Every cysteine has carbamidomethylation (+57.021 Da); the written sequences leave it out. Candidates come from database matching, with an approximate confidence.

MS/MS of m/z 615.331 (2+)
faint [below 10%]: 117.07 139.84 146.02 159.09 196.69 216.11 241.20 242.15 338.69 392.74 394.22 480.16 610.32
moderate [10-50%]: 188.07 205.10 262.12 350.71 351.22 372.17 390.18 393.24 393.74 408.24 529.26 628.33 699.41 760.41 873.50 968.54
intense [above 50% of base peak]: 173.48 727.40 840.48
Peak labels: imm W 159.09, y1 205.10, int. IQ 242.15, y2 262.12, y3-H2O 372.17, y3 390.18, b5 529.26, b6-H2O 610.32, b6 628.33, a7 699.41, b7 727.40, b8 840.48, b9 968.54
Sequence: KGDDIVVIQGW (secure)
PTMs: none
Chemical formula: C56H88N14O17
Calculated monoisotopic mass: 1228.6452 Da
Protein's organism: Schizosaccharomyces japonicus
Order not shown by the fragments: K1-I5

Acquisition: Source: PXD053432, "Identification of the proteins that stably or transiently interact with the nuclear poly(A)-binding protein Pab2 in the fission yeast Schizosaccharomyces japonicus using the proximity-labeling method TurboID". The sample originates from Schizosaccharomyces japonicus. Sample conditions: material: vegetative cells; genotype: parental strain (untagged); treatment: no bait (parental control); extract: streptavidin enrichment of biotinylated proteins. Digestion was done with trypsin. Run on Orbitrap Fusion, fragmented with HCD.